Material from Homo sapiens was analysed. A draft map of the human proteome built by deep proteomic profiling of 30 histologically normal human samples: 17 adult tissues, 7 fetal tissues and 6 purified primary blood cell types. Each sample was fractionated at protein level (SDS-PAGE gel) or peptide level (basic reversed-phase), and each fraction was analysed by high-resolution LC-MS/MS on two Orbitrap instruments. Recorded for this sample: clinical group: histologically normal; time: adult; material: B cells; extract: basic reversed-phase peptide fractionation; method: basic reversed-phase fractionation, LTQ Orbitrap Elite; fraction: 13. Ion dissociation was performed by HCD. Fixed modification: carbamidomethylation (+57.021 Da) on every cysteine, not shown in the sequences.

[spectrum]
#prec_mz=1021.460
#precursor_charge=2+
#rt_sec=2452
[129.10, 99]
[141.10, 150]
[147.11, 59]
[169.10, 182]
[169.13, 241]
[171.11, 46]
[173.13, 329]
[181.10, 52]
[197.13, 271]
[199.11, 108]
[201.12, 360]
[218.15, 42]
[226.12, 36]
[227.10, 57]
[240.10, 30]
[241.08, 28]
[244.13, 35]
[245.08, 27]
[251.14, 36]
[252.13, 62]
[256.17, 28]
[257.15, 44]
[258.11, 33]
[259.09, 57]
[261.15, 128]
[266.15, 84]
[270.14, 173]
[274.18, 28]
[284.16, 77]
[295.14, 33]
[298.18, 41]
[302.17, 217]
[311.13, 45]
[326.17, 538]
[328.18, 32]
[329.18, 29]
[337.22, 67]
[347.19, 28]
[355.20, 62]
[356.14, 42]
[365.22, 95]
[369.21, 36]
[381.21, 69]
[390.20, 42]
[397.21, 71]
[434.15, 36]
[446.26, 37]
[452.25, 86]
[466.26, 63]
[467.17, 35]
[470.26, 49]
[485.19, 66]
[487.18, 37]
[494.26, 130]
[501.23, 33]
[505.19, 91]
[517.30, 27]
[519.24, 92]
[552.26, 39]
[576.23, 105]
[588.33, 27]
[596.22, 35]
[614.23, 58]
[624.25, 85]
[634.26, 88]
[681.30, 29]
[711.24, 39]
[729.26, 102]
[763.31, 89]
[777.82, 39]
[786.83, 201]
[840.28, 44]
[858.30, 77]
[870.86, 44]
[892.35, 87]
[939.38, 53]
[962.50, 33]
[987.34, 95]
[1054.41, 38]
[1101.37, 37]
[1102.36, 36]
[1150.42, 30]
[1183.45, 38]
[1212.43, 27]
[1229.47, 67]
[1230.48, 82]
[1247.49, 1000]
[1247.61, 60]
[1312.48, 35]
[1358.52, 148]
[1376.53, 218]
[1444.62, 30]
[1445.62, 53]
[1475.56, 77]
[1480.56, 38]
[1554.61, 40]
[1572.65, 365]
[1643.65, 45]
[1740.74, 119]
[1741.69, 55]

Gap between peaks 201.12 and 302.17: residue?
They sit 101.05 apart, and that matches threonine (T) (residue mass 101.05).

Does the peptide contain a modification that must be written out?
No, none.

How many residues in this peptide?
Residue count: 18.

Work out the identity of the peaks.
y1+ = 147.11 | y2+ = 261.15 | y3+ = 390.20 | y4+ = 519.24 | y5+ = 634.26 | y6+ = 763.31 | y7+ = 892.35 | y10+ = 1247.49 | y10++ = 624.25 | y11+ = 1376.53 | y13+ = 1572.65 | y13++ = 786.83 | y15+ = 1740.74 | y15++ = 870.86 | b2+ = 201.12 | b3+ = 302.17 | b5+ = 470.26 | y1-H2O+ = 129.10 | y2-NH3+ = 244.13 | y4-H2O+ = 501.23 | y10-H2O+ = 1229.47 | y11-H2O+ = 1358.52 | y13-H2O++ = 777.82 | b3-H2O+ = 284.16 | b4-H2O+ = 381.21 | b5-H2O+ = 452.25 | a2+ = 173.13 | a3+ = 274.18 | int. PA-CO = 141.10 | int. PA = 169.10 | int. PV-CO = 169.13 | int. TP-CO = 171.11 | int. TP-H2O = 181.10 | int. PV = 197.13 | int. TP = 199.11 | int. EP = 227.10 | int. EE-H2O = 241.08 | int. ED = 245.08 | int. TPA-H2O = 252.13 | int. EE = 259.09 | int. PAP = 266.15 | int. TPA = 270.14 | int. PVE = 326.17 | int. EPE = 356.14 | int. PAPV = 365.22 | int. APVE = 397.21 | int. EPEE = 485.19 | int. PAPVE = 494.26 | int. PVEPE = 552.26 | int. PEEEE = 614.23 | int. PVEPEE = 681.30 | int. PEEEED = 729.26 | y10-H2O+ isotope = 1230.48

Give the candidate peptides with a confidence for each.
1. SLTPAPVEPEEEEDEENK, secure

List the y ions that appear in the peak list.
y1, y2, y3, y4, y5, y6, y7, y10, y11, y13 and y15.